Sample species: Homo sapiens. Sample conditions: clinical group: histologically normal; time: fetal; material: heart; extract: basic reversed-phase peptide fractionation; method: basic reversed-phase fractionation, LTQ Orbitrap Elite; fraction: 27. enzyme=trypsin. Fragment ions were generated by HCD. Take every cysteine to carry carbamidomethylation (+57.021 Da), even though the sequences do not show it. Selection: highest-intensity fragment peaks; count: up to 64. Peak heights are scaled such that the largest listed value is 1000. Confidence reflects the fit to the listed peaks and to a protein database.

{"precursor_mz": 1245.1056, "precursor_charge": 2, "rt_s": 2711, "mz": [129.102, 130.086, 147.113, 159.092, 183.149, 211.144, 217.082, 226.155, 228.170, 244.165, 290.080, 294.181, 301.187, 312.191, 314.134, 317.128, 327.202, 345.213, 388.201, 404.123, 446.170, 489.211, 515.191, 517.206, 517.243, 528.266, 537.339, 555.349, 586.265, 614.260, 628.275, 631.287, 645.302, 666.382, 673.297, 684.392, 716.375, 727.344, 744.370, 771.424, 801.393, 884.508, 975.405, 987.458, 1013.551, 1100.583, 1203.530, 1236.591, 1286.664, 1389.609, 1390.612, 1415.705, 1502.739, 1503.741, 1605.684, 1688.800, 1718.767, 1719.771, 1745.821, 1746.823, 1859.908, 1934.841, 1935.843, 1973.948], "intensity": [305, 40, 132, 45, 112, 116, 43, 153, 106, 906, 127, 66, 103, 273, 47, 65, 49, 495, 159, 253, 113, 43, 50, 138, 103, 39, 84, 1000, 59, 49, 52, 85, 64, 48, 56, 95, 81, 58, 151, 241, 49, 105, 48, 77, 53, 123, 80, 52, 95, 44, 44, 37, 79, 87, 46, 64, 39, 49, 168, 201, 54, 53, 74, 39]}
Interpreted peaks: y1 +K at 147.113; y2 +P at 244.165; y3 +T at 345.213; y5 +PI at 555.349; y6 +E at 684.392; y7 +S at 771.424; y8 +I at 884.508; y9 +E at 1013.551; y10 +S at 1100.583; y11 +W at 1286.664; y12 +E at 1415.705; y13 +S at 1502.739; y15 +GE at 1688.800; y16 +G at 1745.821; b2 +VK at 228.170; b3 +C at 388.201; b4 +E at 517.243; b5 +N at 631.287; b6 +L at 744.370; b7 +G at 801.393; b9 +GE at 987.458; b11 +SE at 1203.530; b12 +W at 1389.609; b14 +SE at 1605.684; b15 +I at 1718.767; b17 +SE at 1934.841; y1-H2O at 129.102; y1-NH3 at 130.086; y2-H2O at 226.155; y3-H2O at 327.202; y5-H2O at 537.339; y6-H2O at 666.382; b2-NH3 at 211.144; b5-NH3 at 614.260; b6-NH3 at 727.344; a6 at 716.375; precursor-NH3++ at 1236.591; internal ES at 217.082; internal CE at 290.080; internal PIT-H2O at 294.181; internal PIT at 312.191; internal SEP at 314.134; internal CEN at 404.123; internal CENL at 517.206; immonium W at 159.092; b12 iso1 at 1390.612; y13 iso1 at 1503.741; b15 iso1 at 1719.771; y16 iso1 at 1746.823; b17 iso1 at 1935.843
Suggested sequence: VKCENLGGESEWSEISEPITPK [99%]
Modifications: only the fixed ones
Mass error: +7.0 ppm
Explained intensity: 89%
Backbone bonds with an ion: 18 of 21
Protein: Titin (TTN, Q8WZ42)
Species: Homo sapiens